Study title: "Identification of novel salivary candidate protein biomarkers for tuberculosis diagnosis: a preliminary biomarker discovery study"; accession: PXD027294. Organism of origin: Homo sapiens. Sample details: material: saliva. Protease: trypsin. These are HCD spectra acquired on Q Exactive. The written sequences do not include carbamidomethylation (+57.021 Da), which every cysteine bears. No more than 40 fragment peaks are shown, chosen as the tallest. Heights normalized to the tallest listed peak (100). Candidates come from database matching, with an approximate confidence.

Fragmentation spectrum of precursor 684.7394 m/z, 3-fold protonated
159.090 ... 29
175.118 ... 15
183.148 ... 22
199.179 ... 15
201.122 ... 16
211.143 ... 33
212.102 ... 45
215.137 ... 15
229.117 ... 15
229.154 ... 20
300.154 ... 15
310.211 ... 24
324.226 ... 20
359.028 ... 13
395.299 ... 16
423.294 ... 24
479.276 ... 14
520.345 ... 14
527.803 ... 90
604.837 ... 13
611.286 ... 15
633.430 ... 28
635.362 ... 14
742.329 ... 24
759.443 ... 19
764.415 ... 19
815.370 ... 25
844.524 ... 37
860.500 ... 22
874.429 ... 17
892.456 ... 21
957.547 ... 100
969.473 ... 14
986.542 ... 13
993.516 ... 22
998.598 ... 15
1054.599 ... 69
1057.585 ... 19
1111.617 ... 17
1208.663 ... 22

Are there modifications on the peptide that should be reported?
No, none to report.

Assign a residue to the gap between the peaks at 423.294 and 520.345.
The peaks are 97.051 apart, matching proline (P) with residue mass 97.053.

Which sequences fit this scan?
LPLVPIPNPGPPTSLVVWR, 98%

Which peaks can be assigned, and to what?
y(1) 175.12; y(6) 759.44; y(7) 860.50; y(8) 957.55; y(8)(2+) 479.28; y(9) 1054.60; y(9)(2+) 527.80; y(10) 1111.62; y(11) 1208.66; y(11)(2+) 604.84; b(2) 211.14; b(3) 324.23; b(4) 423.29; b(5) 520.35; b(6) 633.43; b(8) 844.52; b(10) 998.60; a(2) 183.15; a(4) 395.30; internal SL 201.12; internal PN 212.10; internal PLV 310.21; W immonium 159.09

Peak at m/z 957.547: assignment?
Assignment for m/z 957.547: y(8), i.e. the last 8 residues (PTSLVVWR), charge 1+.

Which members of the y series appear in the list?
y1, y6, y7, y8, y9, y10 and y11.

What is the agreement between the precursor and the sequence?
By calculation the m/z is 684.7383, which means an error of +1.6 ppm.